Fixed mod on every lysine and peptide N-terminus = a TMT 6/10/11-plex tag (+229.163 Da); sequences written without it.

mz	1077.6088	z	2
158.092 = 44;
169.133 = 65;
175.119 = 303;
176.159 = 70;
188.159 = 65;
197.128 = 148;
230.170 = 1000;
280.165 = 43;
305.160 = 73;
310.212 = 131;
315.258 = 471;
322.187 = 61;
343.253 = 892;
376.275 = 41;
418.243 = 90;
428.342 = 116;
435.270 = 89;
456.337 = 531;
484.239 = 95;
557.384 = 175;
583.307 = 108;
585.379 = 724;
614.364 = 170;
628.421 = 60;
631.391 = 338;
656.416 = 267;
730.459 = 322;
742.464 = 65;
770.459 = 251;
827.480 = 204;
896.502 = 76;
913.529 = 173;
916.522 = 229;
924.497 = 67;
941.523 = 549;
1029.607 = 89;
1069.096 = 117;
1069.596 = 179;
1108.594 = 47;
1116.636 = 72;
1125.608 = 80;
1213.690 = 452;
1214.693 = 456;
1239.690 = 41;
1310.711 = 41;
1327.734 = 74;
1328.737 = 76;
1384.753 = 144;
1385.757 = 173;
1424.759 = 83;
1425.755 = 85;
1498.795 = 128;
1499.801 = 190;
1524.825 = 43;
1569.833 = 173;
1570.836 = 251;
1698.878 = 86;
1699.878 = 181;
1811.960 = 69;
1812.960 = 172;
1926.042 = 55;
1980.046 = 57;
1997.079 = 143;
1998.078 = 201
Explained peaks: {"175.119": "y1 +R", "322.187": "y2 +F", "435.270": "y3 +L", "631.391": "y5 +PV", "730.459": "y6 +V", "916.522": "y8 +GE", "1029.607": "y9 +I", "1116.636": "y10 +S", "1213.690": "y11 +P", "1327.734": "y12 +N", "1384.753": "y13 +G", "1498.795": "y14 +N", "1569.833": "y15 +A", "1698.878": "y16 +E", "1811.960": "y17 +L", "343.253": "b1 +L", "456.337": "b2 +L", "585.379": "b3 +E", "656.416": "b4 +A", "770.459": "b5 +N", "827.480": "b6 +G", "941.523": "b7 +N", "1125.608": "b9 +PS", "1424.759": "b12 +IGE", "158.092": "y1-NH3", "305.160": "y2-NH3", "418.243": "y3-NH3", "614.364": "y5-NH3", "1310.711": "y12-NH3", "924.497": "b7-NH3", "315.258": "a1", "428.342": "a2", "557.384": "a3", "628.421": "a4", "742.464": "a5", "913.529": "a7", "1069.096": "precursor-NH3++", "169.133": "internal VP-CO", "197.128": "internal VP", "310.212": "internal PVL", "484.239": "internal PSIGE", "583.307": "internal PSIGEV", "230.170": "tag ion", "1069.596": "precursor-NH3++ isotope", "1214.693": "y11 isotope", "1328.737": "y12 isotope", "1385.757": "y13 isotope", "1425.755": "b12 isotope", "1499.801": "y14 isotope", "1570.836": "y15 isotope"}
Peptide call: LLEANGNPSIGEVPVLFR
Confidence in the match: high
Molecular formula: C95[13C]4H161N24[15N]O28
Calculated monoisotopic mass: 2153.2047 Da
Precursor error: -0.8 ppm
Share of listed intensity explained: 90%
Protein: Evolutionarily conserved signaling intermediate in Toll pathway, mitochondrial (ECSIT, Q9U6M0)
Protein's organism: Drosophila melanogaster
Measured neutral mass: 2153.203 Da

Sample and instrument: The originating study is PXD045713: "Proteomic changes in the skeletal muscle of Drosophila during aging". Sample from Drosophila melanogaster. The sample: run type: fraction series; strain: w1118; material: thorax (skeletal muscle), male; mixed conditions: age 1 week and 8 weeks; fraction: 1. The protease used was trypsin. Spectra from Orbitrap Fusion, fragmentation method HCD.